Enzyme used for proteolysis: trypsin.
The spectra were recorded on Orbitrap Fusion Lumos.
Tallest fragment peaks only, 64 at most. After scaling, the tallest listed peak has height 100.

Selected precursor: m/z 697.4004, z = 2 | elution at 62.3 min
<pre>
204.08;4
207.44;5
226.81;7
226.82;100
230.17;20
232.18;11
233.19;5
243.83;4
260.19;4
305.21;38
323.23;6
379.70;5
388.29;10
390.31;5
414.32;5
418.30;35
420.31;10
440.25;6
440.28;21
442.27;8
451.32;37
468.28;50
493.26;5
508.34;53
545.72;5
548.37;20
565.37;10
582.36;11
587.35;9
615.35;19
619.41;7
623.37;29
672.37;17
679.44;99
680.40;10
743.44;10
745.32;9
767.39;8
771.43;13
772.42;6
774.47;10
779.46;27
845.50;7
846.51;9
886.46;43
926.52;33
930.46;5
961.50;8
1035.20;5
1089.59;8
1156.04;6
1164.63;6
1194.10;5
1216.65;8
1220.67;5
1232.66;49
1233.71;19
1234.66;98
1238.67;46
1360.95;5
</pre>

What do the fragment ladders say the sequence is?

The neutral mass of the precursor (m/z 697.4004, 2+) is 1392.786 Da.

y ions, from the C-terminus, starting at water plus a proton (19.018):
y1 451.32: +432.30 = K(+304.21)
y2 508.34: +57.02 = G
y3 623.37: +115.03 = D
y 779.46: +156.09 = a gap that fits R, or G + V (order open)
y 926.52: +147.06 = F
Final y -> MH+: 467.27 = Y with the terminal +304.21

Reading from the N-terminal end, the b series starts at a proton (1.007):
b1 468.28: +467.27 = Y with the terminal +304.21
b2 615.35: +147.07 = F
b3 672.37: +57.02 = G
b4 771.43: +99.06 = V
b5 886.46: +115.03 = D
The gap from the last b ion to the whole peptide (MH+, less water) is 489.32, which corresponds to a gap that fits G + K(+304.21) (order open)

So the match is (tmtpro)-YFGVDGK(tmtpro), and its mass works out to 1392.790 Da.

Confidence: secure, 99%
Explained peaks:
ion	m/z
y(2)+	508.34
b(1)+	468.28
b(5)+	886.46
cleaved tag	305.21
y(1)+	451.32
y(6)+	926.52
y(3)+	623.37
y(5)+	779.46
a(1)+	440.28
b(2)+	615.35
b(3)+	672.37
b(4)+	771.43
a(4)+	743.44
a(2)+	587.35